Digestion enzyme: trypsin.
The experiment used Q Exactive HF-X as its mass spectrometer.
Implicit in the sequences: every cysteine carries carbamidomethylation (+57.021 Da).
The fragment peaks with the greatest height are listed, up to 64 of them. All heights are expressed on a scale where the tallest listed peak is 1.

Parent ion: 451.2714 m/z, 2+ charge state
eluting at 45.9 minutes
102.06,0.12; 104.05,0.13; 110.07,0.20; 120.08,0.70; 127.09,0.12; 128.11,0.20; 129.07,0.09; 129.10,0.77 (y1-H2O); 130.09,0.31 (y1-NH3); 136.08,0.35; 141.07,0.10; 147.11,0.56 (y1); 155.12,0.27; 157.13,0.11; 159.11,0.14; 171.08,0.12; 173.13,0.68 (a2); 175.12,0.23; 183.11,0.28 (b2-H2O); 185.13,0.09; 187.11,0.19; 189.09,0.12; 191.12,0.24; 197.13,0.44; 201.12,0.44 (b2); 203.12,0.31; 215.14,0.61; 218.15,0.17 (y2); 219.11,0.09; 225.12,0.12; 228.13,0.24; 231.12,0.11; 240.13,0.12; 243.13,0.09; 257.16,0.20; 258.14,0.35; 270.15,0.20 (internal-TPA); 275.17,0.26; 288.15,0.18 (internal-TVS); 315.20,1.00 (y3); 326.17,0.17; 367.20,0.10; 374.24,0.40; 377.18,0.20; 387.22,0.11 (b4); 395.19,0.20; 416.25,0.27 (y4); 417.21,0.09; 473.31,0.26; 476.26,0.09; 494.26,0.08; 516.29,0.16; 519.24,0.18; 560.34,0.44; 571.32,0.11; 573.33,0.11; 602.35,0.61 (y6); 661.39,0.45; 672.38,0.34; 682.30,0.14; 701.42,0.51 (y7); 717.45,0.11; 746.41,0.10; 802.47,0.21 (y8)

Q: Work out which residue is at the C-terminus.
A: K, that is, lysine.

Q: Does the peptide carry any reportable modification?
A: No modifications to list.

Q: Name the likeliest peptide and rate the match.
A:
  VTVSVTPAK - 0.99

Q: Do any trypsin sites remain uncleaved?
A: There are none.

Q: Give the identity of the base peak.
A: You are looking at y3 at m/z 315.20, which corresponds to the last 3 residues (PAK), charge 1+.